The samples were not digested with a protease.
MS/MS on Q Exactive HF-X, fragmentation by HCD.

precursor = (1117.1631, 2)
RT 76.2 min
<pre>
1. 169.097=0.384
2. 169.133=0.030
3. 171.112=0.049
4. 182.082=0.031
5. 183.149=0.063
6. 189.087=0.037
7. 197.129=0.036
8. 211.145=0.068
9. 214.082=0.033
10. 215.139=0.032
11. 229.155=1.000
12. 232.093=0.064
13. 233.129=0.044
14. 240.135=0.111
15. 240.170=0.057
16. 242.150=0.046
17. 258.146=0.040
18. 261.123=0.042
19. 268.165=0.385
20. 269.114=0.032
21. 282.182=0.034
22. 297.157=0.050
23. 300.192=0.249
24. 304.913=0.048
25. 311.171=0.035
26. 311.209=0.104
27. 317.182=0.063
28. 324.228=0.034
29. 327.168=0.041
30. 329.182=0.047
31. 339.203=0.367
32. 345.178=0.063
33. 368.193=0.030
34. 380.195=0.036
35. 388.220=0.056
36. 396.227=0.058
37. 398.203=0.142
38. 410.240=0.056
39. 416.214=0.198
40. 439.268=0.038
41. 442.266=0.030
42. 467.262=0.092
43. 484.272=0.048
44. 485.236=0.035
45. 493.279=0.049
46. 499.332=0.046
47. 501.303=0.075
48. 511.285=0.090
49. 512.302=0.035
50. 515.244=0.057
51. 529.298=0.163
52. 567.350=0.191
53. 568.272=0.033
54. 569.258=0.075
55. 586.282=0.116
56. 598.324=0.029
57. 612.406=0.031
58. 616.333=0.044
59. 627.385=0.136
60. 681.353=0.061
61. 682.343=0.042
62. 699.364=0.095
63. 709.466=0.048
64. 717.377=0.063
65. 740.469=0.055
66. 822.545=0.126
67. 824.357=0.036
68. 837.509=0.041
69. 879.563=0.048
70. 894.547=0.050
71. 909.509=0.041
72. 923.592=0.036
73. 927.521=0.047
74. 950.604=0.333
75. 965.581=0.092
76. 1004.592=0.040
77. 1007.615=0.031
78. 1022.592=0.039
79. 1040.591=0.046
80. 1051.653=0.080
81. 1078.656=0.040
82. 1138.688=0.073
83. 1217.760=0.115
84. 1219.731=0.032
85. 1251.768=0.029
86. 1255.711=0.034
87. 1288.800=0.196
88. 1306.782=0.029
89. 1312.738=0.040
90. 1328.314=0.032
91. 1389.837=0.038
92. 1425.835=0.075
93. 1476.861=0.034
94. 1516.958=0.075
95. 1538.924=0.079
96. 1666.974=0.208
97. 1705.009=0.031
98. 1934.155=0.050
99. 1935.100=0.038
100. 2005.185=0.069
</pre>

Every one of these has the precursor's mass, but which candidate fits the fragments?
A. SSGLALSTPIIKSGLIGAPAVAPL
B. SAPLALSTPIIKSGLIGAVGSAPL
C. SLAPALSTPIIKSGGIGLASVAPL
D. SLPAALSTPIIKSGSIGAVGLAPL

A, which is SSGLALSTPIIKSGLIGAPAVAPL.

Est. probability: 99%
Annotated peaks: 229.155 = y2 | 268.165 = internal PAV | 169.097 = internal AP | 339.203 = internal IGAP | 300.192 = y3 | 1666.974 = b18 | 416.214 = b5 | 1288.800 = y14-H2O | 567.350 = y6 | 529.298 = b6 | 398.203 = b5-H2O | 240.135 = internal APA | 699.364 = b8-H2O | 511.285 = b6-H2O | 1538.924 = b16 | 1516.958 = y16 | 501.303 = a6 | 1425.835 = b15 | 2005.185 = b22 | 211.145 = y2-H2O | 232.093 = b3 | 717.377 = b8 | 345.178 = b4 | 317.182 = a4 | 388.220 = a5 | 1934.155 = b21 | 297.157 = internal GAPA | 171.112 = internal GL | 927.521 = b10 | 329.182 = internal SGLA | 1040.591 = b11 | 242.150 = internal GLA | 616.333 = b7 | 327.168 = b4-H2O | 909.509 = b10-H2O | 1312.738 = b14 | 258.146 = internal SGL | 1022.592 = b11-H2O | 189.087 = internal ST | 282.182 = y3-H2O | 324.228 = internal PII | 1255.711 = b13 | 214.082 = b3-H2O | 1705.009 = y18 | 598.324 = b7-H2O